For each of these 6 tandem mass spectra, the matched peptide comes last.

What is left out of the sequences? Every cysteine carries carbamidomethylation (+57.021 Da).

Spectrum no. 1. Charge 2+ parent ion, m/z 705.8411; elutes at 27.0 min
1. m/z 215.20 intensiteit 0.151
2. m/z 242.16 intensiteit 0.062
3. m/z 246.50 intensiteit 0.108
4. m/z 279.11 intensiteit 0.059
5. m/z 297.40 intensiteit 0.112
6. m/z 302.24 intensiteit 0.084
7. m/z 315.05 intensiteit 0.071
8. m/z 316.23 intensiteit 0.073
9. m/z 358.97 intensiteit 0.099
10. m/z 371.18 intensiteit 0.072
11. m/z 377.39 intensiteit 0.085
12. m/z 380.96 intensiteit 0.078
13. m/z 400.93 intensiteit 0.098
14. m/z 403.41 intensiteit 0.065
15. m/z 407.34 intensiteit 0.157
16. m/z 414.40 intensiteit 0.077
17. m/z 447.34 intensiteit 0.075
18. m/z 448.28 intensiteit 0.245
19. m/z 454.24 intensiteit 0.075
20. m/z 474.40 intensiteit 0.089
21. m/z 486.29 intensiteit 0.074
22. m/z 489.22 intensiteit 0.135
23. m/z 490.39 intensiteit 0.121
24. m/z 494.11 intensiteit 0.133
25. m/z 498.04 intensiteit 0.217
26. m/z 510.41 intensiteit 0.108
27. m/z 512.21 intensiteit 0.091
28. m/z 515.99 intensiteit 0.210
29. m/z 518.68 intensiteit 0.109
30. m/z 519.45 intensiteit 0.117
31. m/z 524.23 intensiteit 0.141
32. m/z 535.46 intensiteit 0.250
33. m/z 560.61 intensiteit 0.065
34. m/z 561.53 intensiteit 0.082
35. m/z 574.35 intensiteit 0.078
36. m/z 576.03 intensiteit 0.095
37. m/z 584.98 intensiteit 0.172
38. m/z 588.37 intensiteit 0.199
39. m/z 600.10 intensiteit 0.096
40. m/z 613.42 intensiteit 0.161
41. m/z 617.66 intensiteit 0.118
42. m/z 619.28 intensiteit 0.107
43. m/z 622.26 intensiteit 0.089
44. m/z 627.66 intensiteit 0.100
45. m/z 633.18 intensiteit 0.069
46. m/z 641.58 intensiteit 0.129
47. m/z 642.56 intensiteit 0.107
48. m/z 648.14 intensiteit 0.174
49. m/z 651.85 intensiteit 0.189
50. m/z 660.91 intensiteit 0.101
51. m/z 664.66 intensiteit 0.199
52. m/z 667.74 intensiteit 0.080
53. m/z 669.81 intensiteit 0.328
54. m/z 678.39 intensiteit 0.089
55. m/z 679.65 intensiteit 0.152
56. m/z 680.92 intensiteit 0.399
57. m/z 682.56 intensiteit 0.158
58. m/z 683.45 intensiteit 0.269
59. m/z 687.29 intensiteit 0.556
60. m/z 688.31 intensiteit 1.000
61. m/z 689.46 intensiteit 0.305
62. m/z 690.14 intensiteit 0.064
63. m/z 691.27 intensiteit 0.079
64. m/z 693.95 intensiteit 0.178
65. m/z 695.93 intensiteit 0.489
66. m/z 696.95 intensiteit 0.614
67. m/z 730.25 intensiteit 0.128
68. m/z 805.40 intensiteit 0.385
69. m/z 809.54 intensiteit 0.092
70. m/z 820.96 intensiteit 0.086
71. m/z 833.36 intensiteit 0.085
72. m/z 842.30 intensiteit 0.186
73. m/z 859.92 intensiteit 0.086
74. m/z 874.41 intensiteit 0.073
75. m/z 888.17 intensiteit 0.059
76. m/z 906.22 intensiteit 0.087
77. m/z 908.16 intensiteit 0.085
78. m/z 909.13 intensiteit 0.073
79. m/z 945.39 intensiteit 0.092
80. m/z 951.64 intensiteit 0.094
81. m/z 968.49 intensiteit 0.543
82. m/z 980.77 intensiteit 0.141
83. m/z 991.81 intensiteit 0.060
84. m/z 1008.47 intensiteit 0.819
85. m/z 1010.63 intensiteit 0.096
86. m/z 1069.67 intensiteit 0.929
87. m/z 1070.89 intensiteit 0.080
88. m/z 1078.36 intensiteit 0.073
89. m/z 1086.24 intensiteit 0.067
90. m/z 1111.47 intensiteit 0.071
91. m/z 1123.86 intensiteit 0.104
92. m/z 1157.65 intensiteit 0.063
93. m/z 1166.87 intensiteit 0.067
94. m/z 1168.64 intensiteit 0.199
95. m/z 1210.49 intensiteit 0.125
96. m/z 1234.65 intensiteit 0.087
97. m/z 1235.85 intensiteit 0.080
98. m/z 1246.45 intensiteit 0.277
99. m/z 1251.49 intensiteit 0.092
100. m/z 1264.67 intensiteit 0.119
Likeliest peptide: ELVTYDNQN[Deamidated]SVK, 90% or ELVTYDNQ[Deamidated]NSVK, 5%
Modified residues: deamidation on N9 | Order not shown by the fragments: D6-Q8, N9-K12
Assigned peaks (top candidate): 448.28 y4; 805.40 y7; 403.41 y7++; 968.49 y8; 1069.67 y9; 535.46 y9++; 1168.64 y10; 584.98 y10++; 641.58 y11++; 316.23 y3-NH3; 588.37 b5-H2O; 945.39 b8-H2O; 215.20 a2; 1264.67 b11 or y11-NH3; 696.95 precursor-H2O++

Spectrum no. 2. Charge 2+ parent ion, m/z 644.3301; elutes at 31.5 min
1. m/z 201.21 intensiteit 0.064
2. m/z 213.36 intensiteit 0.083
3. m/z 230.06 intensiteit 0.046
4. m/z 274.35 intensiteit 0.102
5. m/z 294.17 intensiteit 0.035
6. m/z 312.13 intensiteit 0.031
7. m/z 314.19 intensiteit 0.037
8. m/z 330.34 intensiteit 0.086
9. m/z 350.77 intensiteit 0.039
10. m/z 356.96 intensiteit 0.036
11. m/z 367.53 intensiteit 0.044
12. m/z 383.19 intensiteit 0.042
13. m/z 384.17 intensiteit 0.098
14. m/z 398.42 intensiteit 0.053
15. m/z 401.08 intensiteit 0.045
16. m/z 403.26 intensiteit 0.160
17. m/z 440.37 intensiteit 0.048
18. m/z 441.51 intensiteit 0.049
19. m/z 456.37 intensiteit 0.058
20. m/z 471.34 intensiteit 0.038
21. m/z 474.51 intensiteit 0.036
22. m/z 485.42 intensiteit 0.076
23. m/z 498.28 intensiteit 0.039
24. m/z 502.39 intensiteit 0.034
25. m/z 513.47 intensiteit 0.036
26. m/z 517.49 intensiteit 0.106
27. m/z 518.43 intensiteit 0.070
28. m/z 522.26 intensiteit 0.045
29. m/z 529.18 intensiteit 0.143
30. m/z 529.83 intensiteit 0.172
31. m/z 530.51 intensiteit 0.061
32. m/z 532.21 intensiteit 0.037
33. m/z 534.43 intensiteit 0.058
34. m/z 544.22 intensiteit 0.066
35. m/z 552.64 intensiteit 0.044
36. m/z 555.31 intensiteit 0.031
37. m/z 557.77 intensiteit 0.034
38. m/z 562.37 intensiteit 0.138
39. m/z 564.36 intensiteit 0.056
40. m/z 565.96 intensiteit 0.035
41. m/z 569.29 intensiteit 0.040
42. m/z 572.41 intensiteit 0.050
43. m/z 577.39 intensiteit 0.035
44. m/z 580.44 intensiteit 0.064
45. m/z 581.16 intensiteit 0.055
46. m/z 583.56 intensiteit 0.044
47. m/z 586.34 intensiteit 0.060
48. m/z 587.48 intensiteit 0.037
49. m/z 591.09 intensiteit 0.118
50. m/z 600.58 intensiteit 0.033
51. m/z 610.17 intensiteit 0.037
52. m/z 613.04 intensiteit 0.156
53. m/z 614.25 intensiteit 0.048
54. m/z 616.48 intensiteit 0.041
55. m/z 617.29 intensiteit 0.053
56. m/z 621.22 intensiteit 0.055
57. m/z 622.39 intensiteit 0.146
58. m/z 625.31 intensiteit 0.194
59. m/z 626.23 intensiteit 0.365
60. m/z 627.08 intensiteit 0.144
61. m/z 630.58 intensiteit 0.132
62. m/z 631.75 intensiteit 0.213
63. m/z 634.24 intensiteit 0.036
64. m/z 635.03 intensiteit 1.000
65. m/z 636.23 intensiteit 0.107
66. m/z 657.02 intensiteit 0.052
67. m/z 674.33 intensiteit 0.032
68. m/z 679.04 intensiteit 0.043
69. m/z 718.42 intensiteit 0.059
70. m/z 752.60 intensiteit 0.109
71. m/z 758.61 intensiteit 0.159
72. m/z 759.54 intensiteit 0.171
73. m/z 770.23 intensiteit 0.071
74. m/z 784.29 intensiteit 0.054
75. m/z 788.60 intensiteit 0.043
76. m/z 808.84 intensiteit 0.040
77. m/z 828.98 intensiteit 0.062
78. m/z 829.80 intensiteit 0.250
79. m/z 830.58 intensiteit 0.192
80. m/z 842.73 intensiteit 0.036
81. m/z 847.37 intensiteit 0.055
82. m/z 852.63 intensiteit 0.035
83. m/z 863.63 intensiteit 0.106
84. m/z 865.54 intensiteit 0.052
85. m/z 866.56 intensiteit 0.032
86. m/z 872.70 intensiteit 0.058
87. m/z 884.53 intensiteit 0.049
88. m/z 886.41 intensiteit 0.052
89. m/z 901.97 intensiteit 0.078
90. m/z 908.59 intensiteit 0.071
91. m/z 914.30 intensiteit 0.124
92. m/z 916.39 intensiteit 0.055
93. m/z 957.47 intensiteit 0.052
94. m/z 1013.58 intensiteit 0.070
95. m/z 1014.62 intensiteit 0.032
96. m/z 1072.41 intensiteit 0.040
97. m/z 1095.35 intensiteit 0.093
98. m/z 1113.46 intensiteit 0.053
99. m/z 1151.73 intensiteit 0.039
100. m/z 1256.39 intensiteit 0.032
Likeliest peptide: DLTQAQIN[Deamidated]EVR, 95%
Modified residues: deamidation on N8 | Order not shown by the fragments: D1-T3, Q4-A5, Q6-N8, V10-R11
Assigned peaks: 274.35 y2; 403.26 y3; 759.54 y6; 330.34 b3; 529.18 b5; 440.37 b4-H2O; 752.60 b7-H2O; 201.21 a2; 635.03 precursor-H2O++

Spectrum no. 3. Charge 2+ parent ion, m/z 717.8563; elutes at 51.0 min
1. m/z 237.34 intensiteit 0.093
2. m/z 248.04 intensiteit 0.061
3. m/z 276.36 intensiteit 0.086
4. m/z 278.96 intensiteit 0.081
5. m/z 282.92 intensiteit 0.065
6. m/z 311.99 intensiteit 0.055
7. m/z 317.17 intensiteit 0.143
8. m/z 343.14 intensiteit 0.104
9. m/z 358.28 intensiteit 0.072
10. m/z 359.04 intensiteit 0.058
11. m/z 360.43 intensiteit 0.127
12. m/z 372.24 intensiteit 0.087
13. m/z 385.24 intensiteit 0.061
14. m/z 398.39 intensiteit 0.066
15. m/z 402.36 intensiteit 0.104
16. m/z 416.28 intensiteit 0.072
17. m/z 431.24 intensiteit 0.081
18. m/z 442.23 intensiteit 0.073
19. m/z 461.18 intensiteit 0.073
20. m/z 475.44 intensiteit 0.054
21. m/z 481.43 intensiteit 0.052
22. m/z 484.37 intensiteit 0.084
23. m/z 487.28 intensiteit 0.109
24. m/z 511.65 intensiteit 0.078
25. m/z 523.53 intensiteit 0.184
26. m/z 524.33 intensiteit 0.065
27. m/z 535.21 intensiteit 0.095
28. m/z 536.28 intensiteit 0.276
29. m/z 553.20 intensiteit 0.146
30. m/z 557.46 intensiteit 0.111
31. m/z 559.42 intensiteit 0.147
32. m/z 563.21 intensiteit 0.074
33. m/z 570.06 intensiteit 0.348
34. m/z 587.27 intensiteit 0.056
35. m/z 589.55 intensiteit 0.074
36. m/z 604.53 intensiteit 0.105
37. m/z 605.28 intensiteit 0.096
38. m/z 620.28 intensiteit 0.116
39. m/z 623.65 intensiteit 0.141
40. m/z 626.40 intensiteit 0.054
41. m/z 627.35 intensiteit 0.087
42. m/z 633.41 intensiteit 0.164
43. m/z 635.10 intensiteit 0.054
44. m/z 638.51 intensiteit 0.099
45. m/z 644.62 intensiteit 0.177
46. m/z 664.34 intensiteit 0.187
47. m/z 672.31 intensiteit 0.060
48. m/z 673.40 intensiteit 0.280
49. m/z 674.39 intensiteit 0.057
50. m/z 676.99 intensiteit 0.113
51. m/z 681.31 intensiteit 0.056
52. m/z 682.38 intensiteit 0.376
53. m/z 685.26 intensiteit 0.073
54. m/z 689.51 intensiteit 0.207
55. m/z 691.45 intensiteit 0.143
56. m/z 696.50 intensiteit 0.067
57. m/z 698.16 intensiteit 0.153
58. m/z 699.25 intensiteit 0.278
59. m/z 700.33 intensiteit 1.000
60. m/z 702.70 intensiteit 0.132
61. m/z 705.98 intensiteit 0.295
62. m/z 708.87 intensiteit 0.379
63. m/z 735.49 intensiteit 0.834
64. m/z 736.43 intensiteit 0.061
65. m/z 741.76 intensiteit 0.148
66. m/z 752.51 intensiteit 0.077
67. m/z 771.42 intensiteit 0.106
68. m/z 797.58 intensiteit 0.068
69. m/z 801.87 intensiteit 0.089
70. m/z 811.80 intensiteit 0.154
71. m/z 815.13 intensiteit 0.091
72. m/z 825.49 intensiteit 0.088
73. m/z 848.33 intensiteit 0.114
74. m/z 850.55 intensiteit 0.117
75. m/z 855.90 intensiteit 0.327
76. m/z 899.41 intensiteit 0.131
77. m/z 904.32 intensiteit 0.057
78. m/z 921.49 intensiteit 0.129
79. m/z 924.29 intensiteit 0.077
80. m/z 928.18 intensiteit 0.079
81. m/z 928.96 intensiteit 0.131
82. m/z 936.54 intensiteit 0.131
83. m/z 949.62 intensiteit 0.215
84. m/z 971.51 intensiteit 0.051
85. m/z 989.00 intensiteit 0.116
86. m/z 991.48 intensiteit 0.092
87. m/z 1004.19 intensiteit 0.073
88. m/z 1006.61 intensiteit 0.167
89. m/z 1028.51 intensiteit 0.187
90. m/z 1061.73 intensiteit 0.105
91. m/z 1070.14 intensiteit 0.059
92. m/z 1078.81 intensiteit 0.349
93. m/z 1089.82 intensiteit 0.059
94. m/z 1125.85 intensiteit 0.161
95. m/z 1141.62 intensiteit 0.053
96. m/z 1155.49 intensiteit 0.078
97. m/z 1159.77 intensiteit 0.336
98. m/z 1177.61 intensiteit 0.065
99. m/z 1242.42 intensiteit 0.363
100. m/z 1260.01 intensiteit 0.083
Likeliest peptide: AWVETIAQEMTR, 99%
Modified residues: none | Order not shown by the fragments: A1-W2, T11-R12
Assigned peaks: 276.36 y2; 536.28 y4; 664.34 y5; 735.49 y6; 848.33 y7; 949.62 y8; 475.44 y8++; 1078.81 y9; 1177.61 y10; 589.55 y10++; 587.27 b5; 700.33 b6; 771.42 b7; 899.41 b8; 1028.51 b9; 1159.77 b10; 1141.62 b10-H2O; 559.42 a5; 682.38 y11++ or b6-H2O; 708.87 precursor-H2O++; 736.43 y6 iso1

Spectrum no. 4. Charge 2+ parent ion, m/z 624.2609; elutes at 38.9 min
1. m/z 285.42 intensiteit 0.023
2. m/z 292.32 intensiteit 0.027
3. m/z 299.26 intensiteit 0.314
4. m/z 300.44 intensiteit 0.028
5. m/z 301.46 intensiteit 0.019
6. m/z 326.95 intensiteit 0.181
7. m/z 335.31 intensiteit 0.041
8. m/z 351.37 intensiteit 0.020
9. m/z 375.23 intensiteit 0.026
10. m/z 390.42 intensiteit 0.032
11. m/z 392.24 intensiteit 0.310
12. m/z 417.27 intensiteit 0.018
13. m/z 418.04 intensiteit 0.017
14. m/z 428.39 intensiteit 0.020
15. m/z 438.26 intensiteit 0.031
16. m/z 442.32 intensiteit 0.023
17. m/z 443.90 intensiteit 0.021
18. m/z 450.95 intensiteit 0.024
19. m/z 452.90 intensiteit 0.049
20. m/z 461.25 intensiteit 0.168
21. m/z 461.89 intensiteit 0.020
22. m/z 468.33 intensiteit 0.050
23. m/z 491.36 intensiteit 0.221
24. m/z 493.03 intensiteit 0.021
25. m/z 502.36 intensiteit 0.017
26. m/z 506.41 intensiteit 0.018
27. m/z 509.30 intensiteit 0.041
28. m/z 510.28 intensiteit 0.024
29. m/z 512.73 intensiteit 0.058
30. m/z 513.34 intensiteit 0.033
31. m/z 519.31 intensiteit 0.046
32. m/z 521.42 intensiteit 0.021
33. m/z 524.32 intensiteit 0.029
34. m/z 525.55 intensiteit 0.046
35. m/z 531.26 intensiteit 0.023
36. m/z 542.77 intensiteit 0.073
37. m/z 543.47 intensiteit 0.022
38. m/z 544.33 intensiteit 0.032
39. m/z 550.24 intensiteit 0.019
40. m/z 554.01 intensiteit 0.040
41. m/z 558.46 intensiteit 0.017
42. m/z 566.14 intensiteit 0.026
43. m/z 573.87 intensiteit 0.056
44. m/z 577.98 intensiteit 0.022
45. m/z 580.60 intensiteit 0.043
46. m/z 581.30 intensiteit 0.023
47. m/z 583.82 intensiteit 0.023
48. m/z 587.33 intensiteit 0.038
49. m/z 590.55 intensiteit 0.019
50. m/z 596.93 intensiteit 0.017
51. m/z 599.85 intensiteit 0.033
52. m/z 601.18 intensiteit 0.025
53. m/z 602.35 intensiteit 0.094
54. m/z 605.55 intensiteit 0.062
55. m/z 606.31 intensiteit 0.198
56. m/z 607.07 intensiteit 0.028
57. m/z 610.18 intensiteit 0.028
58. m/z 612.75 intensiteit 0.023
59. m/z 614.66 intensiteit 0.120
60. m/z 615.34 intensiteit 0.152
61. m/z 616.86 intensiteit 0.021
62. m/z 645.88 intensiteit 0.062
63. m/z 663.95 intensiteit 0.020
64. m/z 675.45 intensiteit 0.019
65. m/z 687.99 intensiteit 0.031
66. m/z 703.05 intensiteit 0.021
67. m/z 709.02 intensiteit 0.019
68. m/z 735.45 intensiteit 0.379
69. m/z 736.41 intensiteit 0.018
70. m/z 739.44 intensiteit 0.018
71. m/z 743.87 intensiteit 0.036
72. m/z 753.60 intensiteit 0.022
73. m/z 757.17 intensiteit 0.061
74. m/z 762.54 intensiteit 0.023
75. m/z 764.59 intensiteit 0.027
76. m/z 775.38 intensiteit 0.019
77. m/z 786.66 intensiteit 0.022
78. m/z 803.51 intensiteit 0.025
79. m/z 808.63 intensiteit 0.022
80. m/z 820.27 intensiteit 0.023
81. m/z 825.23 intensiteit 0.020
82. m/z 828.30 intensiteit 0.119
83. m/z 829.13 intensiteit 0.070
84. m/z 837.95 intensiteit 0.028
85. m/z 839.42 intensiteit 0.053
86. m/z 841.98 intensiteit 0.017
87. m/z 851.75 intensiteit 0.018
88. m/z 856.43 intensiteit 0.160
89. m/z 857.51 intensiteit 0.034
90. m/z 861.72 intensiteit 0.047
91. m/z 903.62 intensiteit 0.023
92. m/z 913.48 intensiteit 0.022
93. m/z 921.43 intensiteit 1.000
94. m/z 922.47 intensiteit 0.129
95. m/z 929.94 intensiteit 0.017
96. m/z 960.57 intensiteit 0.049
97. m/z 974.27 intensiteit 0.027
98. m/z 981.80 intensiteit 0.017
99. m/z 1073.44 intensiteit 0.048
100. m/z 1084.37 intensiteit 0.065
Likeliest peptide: YYWN[Deamidated]EVGCR, 98%
Modified residues: deamidation on N4 | Order not shown by the fragments: N4-E5
Assigned peaks: 335.31 y2; 392.24 y3; 491.36 y4; 735.45 y6; 921.43 y7; 461.25 y7++; 326.95 b2; 513.34 b3; 757.17 b5; 856.43 b6; 913.48 b7; 1073.44 b8; 375.23 y3-NH3; 602.35 y5-H2O; 610.18 b4-H2O; 839.42 b6-NH3; 299.26 a2; 828.30 a6; 615.34 precursor-H2O++; 736.41 y6 iso1; 857.51 b6 iso1; 922.47 y7 iso1

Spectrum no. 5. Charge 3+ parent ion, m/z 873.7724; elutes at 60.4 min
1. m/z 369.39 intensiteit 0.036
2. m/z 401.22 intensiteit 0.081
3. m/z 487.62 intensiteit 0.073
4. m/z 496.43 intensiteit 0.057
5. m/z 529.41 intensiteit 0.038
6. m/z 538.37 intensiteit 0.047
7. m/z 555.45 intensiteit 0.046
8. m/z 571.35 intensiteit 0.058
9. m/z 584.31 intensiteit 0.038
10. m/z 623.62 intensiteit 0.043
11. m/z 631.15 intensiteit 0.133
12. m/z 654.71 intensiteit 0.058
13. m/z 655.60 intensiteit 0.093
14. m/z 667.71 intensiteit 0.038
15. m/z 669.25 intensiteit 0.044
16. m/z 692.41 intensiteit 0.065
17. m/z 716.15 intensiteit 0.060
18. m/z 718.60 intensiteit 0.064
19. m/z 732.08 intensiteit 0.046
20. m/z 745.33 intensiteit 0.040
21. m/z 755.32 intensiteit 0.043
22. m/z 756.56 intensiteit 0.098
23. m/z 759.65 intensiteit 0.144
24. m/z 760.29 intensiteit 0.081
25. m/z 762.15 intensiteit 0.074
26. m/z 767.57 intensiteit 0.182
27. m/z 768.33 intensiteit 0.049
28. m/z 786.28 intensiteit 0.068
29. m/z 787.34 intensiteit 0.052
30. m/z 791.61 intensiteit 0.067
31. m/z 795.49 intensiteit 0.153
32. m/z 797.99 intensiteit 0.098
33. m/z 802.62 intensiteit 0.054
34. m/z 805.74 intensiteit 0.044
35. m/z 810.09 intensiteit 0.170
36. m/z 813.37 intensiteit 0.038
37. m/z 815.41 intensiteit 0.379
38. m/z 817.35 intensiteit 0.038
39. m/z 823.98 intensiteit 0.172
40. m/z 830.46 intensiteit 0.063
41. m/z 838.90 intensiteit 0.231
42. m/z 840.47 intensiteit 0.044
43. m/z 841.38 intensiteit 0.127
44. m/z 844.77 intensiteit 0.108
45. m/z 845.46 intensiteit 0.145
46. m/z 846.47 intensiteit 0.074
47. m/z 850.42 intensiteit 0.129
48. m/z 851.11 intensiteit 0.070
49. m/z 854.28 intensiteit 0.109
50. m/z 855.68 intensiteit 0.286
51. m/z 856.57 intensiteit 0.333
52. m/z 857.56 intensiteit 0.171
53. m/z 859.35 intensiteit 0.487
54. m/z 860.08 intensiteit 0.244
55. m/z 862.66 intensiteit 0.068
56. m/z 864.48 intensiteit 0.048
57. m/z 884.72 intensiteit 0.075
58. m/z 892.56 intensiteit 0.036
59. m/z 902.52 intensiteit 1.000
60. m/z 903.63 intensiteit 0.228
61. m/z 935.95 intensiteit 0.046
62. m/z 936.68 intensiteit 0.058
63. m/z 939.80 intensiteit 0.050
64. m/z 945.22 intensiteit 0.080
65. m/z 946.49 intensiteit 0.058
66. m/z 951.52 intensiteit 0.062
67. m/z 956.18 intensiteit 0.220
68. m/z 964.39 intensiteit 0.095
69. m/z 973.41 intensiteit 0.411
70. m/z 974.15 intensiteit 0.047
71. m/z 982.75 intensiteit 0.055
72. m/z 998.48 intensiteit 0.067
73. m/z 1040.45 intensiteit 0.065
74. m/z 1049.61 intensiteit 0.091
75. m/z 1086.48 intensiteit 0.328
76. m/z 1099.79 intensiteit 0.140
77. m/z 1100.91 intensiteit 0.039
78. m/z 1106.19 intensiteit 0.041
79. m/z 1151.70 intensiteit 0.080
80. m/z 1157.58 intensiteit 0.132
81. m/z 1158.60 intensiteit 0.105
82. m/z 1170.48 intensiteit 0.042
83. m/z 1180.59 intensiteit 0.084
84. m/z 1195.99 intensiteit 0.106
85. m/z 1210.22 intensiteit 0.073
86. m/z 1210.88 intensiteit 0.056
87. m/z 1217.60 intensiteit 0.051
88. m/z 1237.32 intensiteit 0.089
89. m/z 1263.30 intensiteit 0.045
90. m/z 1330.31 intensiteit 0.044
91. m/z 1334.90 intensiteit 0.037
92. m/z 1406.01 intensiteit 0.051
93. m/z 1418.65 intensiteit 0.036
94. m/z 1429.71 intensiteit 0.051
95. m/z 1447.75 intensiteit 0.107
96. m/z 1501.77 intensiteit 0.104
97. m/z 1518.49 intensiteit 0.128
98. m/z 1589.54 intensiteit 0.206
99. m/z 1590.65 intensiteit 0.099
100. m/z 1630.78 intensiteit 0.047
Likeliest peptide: AKPDGGSAAIFDAFNAIAPIADSTGNK, 99%
Modified residues: none | Order not shown by the fragments: A1-A9, I10-D12, F14-N15, P19-I20, A21-T24, G25-N26
Assigned peaks: 692.41 y7; 902.52 y9; 973.41 y10; 1086.48 y11; 1157.58 y12; 1418.65 y14; 745.33 y15++; 755.32 b9; 767.57 b16++; 823.98 b17++; 859.35 b18++; 964.39 b20++; 1151.70 b24++; 1237.32 b26++; 401.22 y4-H2O; 998.48 b11-NH3; 903.63 y9 iso1; 1158.60 y12 iso1

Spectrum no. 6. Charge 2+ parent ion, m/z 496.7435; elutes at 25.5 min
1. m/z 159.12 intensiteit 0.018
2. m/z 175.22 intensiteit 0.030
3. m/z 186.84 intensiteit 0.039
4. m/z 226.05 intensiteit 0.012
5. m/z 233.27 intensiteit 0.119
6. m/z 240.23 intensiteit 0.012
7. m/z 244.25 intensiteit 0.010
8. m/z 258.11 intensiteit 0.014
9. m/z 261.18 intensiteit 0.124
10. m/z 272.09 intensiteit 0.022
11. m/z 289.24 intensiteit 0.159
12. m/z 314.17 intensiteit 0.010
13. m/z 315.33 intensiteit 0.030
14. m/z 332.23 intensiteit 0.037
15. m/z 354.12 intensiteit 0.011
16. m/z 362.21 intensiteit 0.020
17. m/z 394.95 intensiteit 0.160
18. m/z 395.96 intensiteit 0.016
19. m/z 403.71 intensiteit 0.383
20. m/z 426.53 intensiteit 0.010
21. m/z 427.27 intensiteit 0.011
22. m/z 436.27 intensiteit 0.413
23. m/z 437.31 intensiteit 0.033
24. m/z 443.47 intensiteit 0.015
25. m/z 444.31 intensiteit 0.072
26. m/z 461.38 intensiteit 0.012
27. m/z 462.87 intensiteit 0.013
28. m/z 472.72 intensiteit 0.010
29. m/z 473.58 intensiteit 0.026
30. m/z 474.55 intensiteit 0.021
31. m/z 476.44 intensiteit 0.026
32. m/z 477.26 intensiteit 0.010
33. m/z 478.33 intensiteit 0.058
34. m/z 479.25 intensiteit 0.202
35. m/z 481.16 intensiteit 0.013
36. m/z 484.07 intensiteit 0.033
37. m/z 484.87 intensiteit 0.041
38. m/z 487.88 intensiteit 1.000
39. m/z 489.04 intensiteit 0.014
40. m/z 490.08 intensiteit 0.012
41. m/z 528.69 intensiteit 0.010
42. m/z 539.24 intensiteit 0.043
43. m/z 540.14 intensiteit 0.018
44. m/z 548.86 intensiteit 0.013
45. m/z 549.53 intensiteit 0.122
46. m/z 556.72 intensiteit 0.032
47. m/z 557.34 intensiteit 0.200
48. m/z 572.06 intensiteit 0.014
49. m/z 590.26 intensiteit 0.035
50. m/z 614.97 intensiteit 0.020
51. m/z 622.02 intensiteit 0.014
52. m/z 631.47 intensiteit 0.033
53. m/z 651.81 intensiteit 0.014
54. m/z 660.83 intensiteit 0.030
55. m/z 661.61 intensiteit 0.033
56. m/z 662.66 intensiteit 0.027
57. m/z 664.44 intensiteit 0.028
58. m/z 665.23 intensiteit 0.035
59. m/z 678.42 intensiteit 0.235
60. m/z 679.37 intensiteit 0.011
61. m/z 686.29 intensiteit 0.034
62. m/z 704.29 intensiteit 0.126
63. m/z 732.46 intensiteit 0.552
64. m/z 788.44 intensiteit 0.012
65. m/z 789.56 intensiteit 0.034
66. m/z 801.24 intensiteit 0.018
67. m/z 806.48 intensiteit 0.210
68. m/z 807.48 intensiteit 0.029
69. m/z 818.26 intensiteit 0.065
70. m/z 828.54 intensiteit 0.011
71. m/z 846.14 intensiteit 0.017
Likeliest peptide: GQ[Deamidated]QELFNR, 98%
Modified residues: deamidation on Q2 | Order not shown by the fragments: G1-Q2
Assigned peaks: 175.22 y1; 289.24 y2; 436.27 y3; 549.53 y4; 678.42 y5; 806.48 y6; 403.71 y6++; 315.33 b3; 444.31 b4; 557.34 b5; 704.29 b6; 818.26 b7; 789.56 y6-NH3; 394.95 y6-H2O++; 539.24 b5-H2O; 686.29 b6-H2O; 487.88 precursor-H2O++; 437.31 y3 iso1; 540.14 b5-H2O iso1; 679.37 y5 iso1; 807.48 y6 iso1

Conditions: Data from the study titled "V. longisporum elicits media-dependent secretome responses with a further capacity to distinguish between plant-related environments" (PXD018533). Sampled organism(s): Verticillium longisporum. Experimental condition: strain: Vl43; material: culture supernatant (exoproteome); medium: simulated xylem medium; time: 4 days in test medium after 4 days pre-culture. Proteins were digested with trypsin. These are CID spectra acquired on LTQ Orbitrap Velos. The fragment scans are low resolution (about ±0.5 m/z).